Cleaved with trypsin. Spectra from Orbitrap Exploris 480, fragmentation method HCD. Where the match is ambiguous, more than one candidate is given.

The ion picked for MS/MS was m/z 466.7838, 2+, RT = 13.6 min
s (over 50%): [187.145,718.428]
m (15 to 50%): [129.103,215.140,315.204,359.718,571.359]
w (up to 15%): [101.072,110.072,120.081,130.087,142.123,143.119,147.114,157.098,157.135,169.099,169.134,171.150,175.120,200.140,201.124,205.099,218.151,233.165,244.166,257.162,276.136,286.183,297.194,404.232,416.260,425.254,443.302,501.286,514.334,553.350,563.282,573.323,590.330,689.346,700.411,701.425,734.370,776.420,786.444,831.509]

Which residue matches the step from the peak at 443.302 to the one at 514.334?
The two peaks differ by 71.032; this matches alanine (A), residue mass 71.037.

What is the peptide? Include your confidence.
TLFGAKPAK 0.99

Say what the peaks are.
y1 147.11
y2 218.15
y3 315.20
y4 443.30
y5 514.33
y6 571.36
y6^2 286.18
y7 718.43
y7^2 359.72
y8 831.51
y8^2 416.26
b2 215.14
y1-18 129.10
y1-17 130.09
y2-18 200.14
y2-17 201.12
y3-18 297.19
a2 187.15
internal PA 169.10
internal FG 205.10
internal GAK 257.16
internal FGA 276.14
internal FGAK 404.23
immonium F 120.08

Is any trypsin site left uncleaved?
There are none.